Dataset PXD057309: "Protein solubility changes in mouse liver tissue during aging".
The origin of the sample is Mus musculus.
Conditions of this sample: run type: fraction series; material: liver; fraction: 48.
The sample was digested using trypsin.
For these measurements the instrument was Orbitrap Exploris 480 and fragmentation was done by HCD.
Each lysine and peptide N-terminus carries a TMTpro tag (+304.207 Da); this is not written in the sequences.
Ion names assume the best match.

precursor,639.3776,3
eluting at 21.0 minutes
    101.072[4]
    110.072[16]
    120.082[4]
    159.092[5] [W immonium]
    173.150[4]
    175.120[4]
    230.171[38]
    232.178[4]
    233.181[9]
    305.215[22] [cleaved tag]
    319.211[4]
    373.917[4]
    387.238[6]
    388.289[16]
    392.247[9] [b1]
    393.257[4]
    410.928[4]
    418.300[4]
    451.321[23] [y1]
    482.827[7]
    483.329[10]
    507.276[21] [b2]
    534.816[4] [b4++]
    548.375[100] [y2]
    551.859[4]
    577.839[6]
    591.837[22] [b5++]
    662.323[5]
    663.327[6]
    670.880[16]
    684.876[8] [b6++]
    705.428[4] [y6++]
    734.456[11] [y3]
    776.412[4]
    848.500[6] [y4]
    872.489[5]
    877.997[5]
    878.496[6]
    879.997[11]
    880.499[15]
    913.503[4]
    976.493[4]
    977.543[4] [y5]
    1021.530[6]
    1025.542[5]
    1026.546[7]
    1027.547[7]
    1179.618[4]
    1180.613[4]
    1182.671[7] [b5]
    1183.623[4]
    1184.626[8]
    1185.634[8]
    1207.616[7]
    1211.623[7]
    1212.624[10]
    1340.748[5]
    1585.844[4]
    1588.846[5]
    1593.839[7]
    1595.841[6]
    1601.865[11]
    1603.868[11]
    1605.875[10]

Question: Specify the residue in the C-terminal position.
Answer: That is lysine (K).

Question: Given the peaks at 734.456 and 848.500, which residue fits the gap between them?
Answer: Subtraction gives 114.044, which matches the residue mass of asparagine (N) (114.043).

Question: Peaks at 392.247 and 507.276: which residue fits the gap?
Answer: A difference of 115.029 is observed; it matches aspartate (D), residue mass 115.027.

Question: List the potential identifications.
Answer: SDKENWPK
ID confidence: 99%

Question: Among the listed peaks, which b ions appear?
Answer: b1, b2, b4, b5 and b6.